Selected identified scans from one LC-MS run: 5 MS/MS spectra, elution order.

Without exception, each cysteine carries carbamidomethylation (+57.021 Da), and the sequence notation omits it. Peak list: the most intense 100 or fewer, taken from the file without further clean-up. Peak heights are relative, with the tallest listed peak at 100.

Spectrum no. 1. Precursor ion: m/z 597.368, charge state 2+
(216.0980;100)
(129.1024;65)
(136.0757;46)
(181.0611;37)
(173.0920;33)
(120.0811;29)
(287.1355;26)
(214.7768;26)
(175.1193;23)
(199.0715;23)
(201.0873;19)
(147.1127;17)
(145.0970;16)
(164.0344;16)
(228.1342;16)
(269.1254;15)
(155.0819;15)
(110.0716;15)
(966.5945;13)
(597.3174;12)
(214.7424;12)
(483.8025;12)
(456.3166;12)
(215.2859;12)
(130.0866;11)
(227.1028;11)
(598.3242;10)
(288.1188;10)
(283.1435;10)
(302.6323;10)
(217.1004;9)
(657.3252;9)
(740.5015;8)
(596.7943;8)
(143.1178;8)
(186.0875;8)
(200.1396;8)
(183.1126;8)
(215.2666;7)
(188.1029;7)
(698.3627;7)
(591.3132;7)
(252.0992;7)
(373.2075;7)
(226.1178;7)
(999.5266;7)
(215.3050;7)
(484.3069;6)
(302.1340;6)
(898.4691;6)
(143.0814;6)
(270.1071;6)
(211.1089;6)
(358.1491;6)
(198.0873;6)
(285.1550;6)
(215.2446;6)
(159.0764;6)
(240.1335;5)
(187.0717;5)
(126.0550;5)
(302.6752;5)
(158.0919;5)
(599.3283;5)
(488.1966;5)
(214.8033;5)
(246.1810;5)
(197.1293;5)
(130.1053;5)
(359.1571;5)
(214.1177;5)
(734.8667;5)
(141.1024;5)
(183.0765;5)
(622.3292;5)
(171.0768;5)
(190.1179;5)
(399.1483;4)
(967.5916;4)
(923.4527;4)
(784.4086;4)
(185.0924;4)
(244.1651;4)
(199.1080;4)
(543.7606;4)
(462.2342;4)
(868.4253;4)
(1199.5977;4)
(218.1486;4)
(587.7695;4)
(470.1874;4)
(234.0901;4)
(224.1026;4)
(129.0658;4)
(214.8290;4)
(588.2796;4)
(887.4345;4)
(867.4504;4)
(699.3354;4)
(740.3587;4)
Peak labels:
  129.1024 y1-18
  130.0866 y1-17
  130.1053 y1-18 M+1
  147.1127 y1
  200.1396 a2
  211.1089 b2-17
  228.1342 b2
  246.1810 y2
  456.3166 y4
  483.8025 y9^2
  484.3069 y9^2 M+1
  740.5015 y7
  966.5945 y9
  967.5916 y9 M+1
ID: INPEGKVPIVK (highly likely)
Molecular formula: C55H96N14O15
Intensity explained: 18%
Source protein: GST N-terminal domain-containing protein (LOC100830397, I1GZH6)
Measured neutral mass: 1192.721 Da

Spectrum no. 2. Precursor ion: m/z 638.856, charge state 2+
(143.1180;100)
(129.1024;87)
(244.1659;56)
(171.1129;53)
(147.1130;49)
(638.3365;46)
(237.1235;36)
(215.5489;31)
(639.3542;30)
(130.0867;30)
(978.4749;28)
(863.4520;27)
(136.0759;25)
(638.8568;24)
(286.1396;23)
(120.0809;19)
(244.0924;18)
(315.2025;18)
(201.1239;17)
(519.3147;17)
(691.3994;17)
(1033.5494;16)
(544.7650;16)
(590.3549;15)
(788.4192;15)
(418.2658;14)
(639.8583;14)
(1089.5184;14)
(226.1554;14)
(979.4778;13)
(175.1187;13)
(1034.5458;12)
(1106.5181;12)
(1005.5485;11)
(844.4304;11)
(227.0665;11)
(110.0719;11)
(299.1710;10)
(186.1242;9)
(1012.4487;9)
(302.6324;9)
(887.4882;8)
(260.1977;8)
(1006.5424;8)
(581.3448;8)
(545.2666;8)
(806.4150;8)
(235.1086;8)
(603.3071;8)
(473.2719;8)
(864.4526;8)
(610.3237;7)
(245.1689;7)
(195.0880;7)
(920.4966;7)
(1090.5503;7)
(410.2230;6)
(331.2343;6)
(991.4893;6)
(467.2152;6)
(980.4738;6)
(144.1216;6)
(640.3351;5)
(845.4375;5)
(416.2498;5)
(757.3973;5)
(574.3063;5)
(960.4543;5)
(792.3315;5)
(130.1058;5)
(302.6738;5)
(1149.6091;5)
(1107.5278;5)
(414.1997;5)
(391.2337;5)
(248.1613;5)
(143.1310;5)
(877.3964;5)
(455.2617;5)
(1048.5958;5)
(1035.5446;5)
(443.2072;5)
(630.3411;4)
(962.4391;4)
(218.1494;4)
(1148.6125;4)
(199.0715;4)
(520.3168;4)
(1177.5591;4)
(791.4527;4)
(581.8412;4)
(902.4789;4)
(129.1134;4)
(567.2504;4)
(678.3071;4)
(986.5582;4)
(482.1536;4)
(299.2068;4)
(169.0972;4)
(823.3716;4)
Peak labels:
  120.0809 F immonium
  129.1024 y1-18
  129.1134 R immonium
  130.0867 y1-17
  130.1058 y1-18 M+1
  147.1130 y1
  201.1239 a2
  226.1554 y2-18
  244.1659 y2
  245.1689 y2 M+1
  391.2337 y3
  581.3448 y9^2
  581.8412 y9^2 M+1
  630.3411 precursor-17^2
  638.8568 precursor^2
  639.3542 precursor^2 M+1
  639.8583 precursor^2 M+2
  791.4527 y6
  920.4966 y7
  1005.5485 a8
  1033.5494 b8
  1034.5458 b8 M+1
  1035.5446 b8 M+2
  1048.5958 y8
ID: DLKERPFFPK (almost certain)
Molecular formula: C61H93N15O15
Intensity explained: 33%
Source protein: Nucleoside diphosphate kinase (NDPK3, V9NBF3)
Measured neutral mass: 1275.697 Da

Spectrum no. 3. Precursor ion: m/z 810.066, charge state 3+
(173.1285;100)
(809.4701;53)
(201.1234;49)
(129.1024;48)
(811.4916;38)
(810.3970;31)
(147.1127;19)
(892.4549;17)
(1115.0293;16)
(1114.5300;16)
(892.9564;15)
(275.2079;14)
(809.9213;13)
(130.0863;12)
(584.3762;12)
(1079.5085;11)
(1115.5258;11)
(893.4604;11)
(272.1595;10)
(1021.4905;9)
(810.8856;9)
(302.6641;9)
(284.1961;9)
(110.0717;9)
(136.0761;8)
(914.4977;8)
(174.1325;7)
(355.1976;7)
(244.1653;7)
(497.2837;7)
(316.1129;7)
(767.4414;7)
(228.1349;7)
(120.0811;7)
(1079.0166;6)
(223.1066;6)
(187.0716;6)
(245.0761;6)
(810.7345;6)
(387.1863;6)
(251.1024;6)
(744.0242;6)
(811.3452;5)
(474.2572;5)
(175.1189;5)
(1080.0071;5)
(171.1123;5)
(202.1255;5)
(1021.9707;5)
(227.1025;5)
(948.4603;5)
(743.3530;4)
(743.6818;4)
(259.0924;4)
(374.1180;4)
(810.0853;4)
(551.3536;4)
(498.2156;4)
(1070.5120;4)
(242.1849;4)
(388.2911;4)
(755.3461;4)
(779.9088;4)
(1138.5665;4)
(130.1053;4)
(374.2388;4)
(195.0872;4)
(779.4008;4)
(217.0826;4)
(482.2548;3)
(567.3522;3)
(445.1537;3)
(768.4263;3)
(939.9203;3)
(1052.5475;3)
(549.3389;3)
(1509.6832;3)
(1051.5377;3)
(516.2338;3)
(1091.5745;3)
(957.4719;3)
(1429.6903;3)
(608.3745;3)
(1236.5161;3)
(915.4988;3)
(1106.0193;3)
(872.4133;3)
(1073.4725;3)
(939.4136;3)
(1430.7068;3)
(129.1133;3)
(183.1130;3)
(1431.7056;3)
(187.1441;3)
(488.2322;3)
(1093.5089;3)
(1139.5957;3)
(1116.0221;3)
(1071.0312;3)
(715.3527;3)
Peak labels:
  110.0717 H immonium
  120.0811 F immonium
  129.1024 y1-18
  130.0863 y1-17
  130.1053 y1-18 M+1
  136.0761 Y immonium
  147.1127 y1
  173.1285 a2
  174.1325 a2 M+1
  183.1130 b2-18
  187.0716 int. AD
  201.1234 b2
  202.1255 b2 M+1
  217.0826 int. SE
  227.1025 int. EP
  242.1849 int. IK
  244.1653 a3
  245.0761 int. DE
  259.0924 int. EE
  272.1595 b3
  275.2079 y2
  316.1129 int. ADE
  355.1976 int. PEK
  374.1180 int. DEE
  387.1863 b4
  388.2911 y3
  445.1537 int. ADEE
  488.2322 a5
  498.2156 b5-18
  516.2338 b5
  551.3536 y4
  715.3527 y11^2
  743.3530 y18^3
  743.6818 y18^3 M+1
  767.4414 y6
  779.4008 y12^2
  779.9088 y12^2 M+1
  892.4549 y14^2
  892.9564 y14^2 M+1
  893.4604 y14^2 M+2
  914.4977 y7
  915.4988 y7 M+1
  939.4136 b16^2
  939.9203 b16^2 M+1
  948.4603 y15-17^2
  1021.4905 y16^2
  1051.5377 y8
  1052.5475 y8 M+1
  1070.5120 y17-17^2
  1079.0166 y17^2
  1106.0193 y18-17^2
  1114.5300 y18^2
  1115.0293 y18^2 M+1
  1115.5258 y18^2 M+2
  1116.0221 y18^2 M+3
  1138.5665 y9
  1429.6903 y11
ID: SLADEEPEKYQSHFSEYIKK (almost certain)
Molecular formula: C109H162N26O37
Intensity explained: 63%
Source protein: Large ribosomal subunit protein uL18 C-terminal eukaryotes domain-containing protein (BRADI_1g13630v3, A0A0Q3GUH4)
Measured neutral mass: 2427.176 Da

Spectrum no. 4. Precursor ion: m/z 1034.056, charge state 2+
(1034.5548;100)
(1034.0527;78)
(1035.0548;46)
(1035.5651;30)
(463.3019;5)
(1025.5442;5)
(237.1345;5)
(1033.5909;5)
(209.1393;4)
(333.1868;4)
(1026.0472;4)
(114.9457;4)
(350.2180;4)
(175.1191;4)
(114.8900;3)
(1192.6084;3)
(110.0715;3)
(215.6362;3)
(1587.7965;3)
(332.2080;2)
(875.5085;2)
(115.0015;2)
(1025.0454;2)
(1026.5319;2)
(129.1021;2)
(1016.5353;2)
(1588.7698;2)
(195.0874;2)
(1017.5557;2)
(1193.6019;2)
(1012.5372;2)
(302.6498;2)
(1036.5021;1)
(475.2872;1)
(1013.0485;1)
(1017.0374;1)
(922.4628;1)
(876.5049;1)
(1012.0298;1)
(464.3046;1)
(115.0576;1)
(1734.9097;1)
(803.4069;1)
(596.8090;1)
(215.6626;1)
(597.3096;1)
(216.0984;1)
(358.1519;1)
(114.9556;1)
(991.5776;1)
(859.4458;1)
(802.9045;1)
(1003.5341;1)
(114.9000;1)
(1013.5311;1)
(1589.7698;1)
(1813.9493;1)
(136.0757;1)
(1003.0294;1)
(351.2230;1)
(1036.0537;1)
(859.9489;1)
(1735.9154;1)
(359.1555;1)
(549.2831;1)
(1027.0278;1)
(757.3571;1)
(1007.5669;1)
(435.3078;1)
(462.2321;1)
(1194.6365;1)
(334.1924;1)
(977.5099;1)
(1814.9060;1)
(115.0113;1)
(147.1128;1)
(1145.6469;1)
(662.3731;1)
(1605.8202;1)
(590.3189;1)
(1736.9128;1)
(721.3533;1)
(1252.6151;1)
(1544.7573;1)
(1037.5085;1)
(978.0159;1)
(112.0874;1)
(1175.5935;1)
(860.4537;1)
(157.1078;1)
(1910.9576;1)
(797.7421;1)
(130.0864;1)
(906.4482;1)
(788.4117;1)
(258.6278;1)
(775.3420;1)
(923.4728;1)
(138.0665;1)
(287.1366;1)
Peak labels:
  110.0715 H immonium
  112.0874 R-17 immonium
  136.0757 Y immonium
  157.1078 y1-18
  175.1191 y1
  209.1393 a2
  237.1345 b2
  332.2080 b3-18
  333.1868 y3
  334.1924 y3 M+1
  350.2180 b3
  351.2230 b3 M+1
  435.3078 a4
  462.2321 y4
  463.3019 b4
  464.3046 b4 M+1
  596.8090 y10^2
  597.3096 y10^2 M+1
  802.9045 y14^2
  803.4069 y14^2 M+1
  859.4458 y15^2
  859.9489 y15^2 M+1
  860.4537 y15^2 M+2
  875.5085 b8
  876.5049 b8 M+1
  922.4628 y8
  923.4728 y8 M+1
  1025.0454 precursor-18^2
  1025.5442 precursor-17^2
  1026.0472 precursor-17^2 M+1
  1034.0527 precursor^2
  1034.5548 precursor^2 M+1
  1035.0548 precursor^2 M+2
  1035.5651 precursor^2 M+3
  1036.5021 y9
  1037.5085 y9 M+1
  1145.6469 b10
  1175.5935 y10-17
  1192.6084 y10
  1193.6019 y10 M+1
  1587.7965 y14-17
  1734.9097 b15
  1735.9154 b15 M+1
  1736.9128 b15 M+2
  1813.9493 y16-17
ID: HVLLPVTDRNPYLSEGTR (almost certain)
Molecular formula: C91H147N27O28
Intensity explained: 84%
Source protein: UspA domain-containing protein (LOC100838041, I1ISC8)
Measured neutral mass: 2066.097 Da

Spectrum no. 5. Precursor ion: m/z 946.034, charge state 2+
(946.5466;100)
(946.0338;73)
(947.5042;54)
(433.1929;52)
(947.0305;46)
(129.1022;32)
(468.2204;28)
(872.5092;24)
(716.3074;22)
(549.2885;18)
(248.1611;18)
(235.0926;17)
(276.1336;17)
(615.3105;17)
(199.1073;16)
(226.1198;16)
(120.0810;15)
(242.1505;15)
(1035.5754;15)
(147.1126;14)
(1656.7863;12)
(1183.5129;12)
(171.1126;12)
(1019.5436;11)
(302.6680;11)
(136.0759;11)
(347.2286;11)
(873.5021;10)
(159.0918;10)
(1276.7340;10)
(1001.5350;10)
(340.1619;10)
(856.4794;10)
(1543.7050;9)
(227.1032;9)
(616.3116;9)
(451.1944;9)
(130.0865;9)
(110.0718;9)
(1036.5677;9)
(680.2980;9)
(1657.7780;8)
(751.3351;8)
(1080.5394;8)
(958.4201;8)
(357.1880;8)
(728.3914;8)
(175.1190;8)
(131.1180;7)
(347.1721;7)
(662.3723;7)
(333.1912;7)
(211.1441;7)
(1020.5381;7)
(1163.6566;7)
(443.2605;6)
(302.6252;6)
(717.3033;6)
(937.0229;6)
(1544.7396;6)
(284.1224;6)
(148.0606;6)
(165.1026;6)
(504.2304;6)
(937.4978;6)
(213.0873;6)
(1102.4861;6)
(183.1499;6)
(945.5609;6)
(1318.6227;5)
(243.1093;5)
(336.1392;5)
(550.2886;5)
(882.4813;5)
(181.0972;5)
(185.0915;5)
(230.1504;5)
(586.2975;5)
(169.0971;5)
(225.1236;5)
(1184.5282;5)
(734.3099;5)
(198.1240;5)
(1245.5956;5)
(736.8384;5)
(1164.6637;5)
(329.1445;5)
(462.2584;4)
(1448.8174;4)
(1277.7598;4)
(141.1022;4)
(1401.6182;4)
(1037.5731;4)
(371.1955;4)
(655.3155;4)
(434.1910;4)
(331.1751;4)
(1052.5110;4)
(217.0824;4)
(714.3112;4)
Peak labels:
  129.1022 y1-18
  130.0865 y1-17
  136.0759 Y immonium
  147.1126 y1
  198.1240 b2-18
  199.1073 b2-17
  230.1504 y2-18
  248.1611 y2
  347.2286 y3
  443.2605 b5
  462.2584 y4
  549.2885 y5
  550.2886 y5 M+1
  615.3105 b7
  616.3116 b7 M+1
  662.3723 y6
  728.3914 b8
  856.4794 b9
  872.5092 y8
  937.0229 precursor-18^2
  937.4978 precursor-17^2
  946.0338 precursor^2
  1001.5350 b10-18
  1019.5436 b10
  1020.5381 b10 M+1
  1035.5754 y9
  1163.6566 y10
  1164.6637 y10 M+1
  1276.7340 y11
  1448.8174 y13
ID: KSGGLGDLKYPLISDVTK (almost certain)
Molecular formula: C85H143N21O27
Intensity explained: 33%
Source protein: 2-Cys peroxiredoxin BAS1, chloroplastic (LOC100823900, I1IAA5)
Measured neutral mass: 1890.053 Da

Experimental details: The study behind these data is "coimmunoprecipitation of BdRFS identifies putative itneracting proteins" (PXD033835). The sample derives from Brachypodium distachyon. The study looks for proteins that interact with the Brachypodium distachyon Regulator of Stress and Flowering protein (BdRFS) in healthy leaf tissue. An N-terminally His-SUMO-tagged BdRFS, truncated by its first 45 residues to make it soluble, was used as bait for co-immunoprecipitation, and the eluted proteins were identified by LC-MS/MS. Recorded for this sample: material: leaf; health: healthy; extract: co-immunoprecipitation eluate, in-gel trypsin digest. Digestion of the proteins employed trypsin. Instrument used: Q Exactive HF. Fragmentation used: HCD.